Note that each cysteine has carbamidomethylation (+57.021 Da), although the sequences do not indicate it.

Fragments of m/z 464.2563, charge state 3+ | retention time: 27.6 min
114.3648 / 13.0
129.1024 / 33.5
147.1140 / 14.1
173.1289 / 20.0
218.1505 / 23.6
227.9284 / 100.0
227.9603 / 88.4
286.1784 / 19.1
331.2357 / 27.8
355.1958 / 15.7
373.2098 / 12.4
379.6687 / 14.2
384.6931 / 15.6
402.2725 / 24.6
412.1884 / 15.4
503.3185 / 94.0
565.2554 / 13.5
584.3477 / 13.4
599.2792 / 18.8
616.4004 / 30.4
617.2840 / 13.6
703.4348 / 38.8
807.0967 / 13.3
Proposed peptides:
1. QKGDTSASITALAK (prob. 0.99)
Mods: none | Formula: C58H103N17O22 | Calculated mass: 1389.7464 Da | Mass error: +0.5 ppm | Explained intensity: 56% | Protein: MICOS complex subunit MIC60 (Immt, A0AAX6P6M9)
Marked peaks: [(129.1024, "y1-H2O"), (147.1140, "y1"), (218.1505, "y2"), (286.1784, "internal-ITA"), (331.2357, "y3"), (373.2098, "internal-ASIT"), (379.6687, "b8-NH3^2"), (402.2725, "y4"), (412.1884, "b4-NH3"), (503.3185, "y5"), (599.2792, "b6-H2O"), (616.4004, "y6"), (617.2840, "b6"), (703.4348, "y7")]

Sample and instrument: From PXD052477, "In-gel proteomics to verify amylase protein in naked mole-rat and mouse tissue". The study's record names Mus musculus and Heterocephalus glaber. Proteins were subjected to digestion with trypsin. Instrument and fragmentation method: Orbitrap Exploris 480, HCD.